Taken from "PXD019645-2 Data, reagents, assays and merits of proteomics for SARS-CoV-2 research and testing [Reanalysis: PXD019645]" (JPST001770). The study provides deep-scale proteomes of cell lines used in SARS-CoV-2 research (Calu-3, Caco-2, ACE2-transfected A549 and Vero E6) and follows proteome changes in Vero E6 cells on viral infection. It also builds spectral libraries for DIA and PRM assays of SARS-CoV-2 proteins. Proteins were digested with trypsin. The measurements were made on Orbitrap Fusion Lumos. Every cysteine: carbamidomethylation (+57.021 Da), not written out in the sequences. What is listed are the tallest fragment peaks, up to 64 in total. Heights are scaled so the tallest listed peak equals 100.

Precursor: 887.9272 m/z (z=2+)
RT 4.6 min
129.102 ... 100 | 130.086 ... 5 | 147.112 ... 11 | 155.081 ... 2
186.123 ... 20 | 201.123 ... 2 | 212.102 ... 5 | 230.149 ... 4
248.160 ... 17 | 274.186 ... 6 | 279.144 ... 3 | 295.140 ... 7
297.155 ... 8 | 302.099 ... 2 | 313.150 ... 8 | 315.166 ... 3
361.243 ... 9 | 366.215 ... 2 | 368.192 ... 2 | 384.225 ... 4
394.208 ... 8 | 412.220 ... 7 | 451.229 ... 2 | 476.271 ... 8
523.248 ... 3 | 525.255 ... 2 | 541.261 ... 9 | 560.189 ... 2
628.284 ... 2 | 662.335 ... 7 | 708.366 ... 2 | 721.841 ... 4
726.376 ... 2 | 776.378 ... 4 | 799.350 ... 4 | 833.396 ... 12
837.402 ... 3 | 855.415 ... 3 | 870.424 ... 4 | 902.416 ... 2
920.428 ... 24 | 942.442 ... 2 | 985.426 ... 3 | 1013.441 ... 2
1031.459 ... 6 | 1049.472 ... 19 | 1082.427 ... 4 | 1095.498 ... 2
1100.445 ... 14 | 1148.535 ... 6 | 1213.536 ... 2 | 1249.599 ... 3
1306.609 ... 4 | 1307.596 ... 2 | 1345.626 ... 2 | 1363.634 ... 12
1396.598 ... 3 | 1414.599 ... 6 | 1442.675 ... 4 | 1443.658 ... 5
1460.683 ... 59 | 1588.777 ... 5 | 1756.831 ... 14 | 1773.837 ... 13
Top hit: EGKPGGTVESGNGEDLTK
ID confidence: near certain
Chemical formula: C72H119N21O31; Monoisotopic mass: 1773.8381 Da; Mass error: +1.0 ppm; Intensity explained: 83%; Backbone bonds with an ion: 15 of 17; Residues whose order the peaks leave open: E1-G2, G13-E14
Peak assignments:
m/z 147.112: y1+
m/z 248.160: y2+
m/z 361.243: y3+
m/z 476.271: y4+
m/z 662.335: y6+
m/z 776.378: y7+
m/z 833.396: y8+
m/z 920.428: y9+
m/z 1049.472: y10+
m/z 1148.535: y11+
m/z 1249.599: y12+
m/z 1306.609: y13+
m/z 1363.634: y14+
m/z 1460.683: y15+
m/z 1588.777: y16+
m/z 315.166: b3+
m/z 412.220: b4+
m/z 726.376: b8+
m/z 855.415: b9+
m/z 942.442: b10+
m/z 1414.599: b15+
m/z 129.102: y1-H2O+
m/z 130.086: y1-NH3+
m/z 230.149: y2-H2O+
m/z 902.416: y9-H2O+
m/z 1031.459: y10-H2O+
m/z 1345.626: y14-H2O+
m/z 1442.675: y15-H2O+
m/z 1443.658: y15-NH3+
m/z 721.841: y15-H2O++
m/z 297.155: b3-H2O+
m/z 394.208: b4-H2O+
m/z 451.229: b5-H2O+
m/z 708.366: b8-H2O+
m/z 837.402: b9-H2O+
m/z 1095.498: b12-H2O+
m/z 1396.598: b15-H2O+
m/z 384.225: a4+
m/z 155.081: internal PG
m/z 186.123: internal GK
m/z 201.123: internal TV
m/z 212.102: internal PGG
m/z 302.099: internal GED
m/z 313.150: internal PGGT
m/z 541.261: internal PGGTVE